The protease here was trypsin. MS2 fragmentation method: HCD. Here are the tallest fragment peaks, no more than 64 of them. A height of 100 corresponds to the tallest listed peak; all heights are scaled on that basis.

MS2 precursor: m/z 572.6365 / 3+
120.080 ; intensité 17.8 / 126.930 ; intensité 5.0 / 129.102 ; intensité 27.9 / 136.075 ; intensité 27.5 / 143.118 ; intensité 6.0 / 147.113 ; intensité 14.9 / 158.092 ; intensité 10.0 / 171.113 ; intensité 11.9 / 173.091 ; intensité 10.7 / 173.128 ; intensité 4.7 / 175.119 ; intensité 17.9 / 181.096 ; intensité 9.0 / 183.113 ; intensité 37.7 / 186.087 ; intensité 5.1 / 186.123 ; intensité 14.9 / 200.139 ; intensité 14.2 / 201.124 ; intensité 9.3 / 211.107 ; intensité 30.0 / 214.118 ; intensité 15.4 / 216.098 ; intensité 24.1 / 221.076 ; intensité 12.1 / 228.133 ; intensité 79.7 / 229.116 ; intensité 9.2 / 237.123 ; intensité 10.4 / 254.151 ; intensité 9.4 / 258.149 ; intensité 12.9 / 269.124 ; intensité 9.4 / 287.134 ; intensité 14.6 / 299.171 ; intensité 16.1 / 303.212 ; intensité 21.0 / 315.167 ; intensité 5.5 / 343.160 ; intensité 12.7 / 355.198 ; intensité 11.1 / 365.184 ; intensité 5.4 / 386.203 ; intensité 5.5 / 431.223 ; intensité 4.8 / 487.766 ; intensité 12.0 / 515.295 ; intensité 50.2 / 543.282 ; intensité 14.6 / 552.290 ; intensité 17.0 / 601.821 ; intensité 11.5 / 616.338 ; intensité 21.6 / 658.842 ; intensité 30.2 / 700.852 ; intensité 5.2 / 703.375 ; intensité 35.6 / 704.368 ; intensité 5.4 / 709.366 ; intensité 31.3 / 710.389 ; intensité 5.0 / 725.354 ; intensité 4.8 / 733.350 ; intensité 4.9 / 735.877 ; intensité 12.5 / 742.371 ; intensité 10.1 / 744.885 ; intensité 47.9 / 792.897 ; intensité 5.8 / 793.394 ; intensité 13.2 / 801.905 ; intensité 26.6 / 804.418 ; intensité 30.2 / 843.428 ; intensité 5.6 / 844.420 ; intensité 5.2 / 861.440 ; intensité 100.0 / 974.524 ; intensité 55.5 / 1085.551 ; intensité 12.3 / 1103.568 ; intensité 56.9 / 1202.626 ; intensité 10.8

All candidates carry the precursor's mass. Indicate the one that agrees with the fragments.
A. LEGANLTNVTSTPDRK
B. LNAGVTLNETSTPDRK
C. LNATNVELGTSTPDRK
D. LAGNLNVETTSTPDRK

C - LNATNVELGTSTPDRK.

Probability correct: 99%
Peak labels:
mz,ion
129.10,y1-18
143.12,int(LG-28)
147.11,y1
158.09,int(NA-28)
171.11,int(LG)
173.09,int(AT)
186.09,int(NA)
186.12,int(NV-28)
200.14,a2
201.12,int(VE-28)
211.11,b2-17
214.12,int(NV)
216.10,int(TN)
228.13,b2
229.12,int(VE)
258.15,y4^2
269.12,int(NAT-18)
287.13,int(NAT)
299.17,b3
303.21,y2
315.17,int(TNV)
343.16,int(NVE)
386.20,int(ATNV)
431.22,y8^2
487.77,y9^2
515.30,y4
543.28,y10-18^2
552.29,y10^2
601.82,y11^2
616.34,y5
658.84,y12^2
700.85,y13-17^2
703.38,y6
709.37,y13^2
735.88,y14-18^2
742.37,b7
744.89,y14^2
792.90,y15-18^2
793.39,y15-17^2
801.91,y15^2
804.42,y7
843.43,y8-18
844.42,y8-17
861.44,y8
974.52,y9
1085.55,y10-18
1103.57,y10
1202.63,y11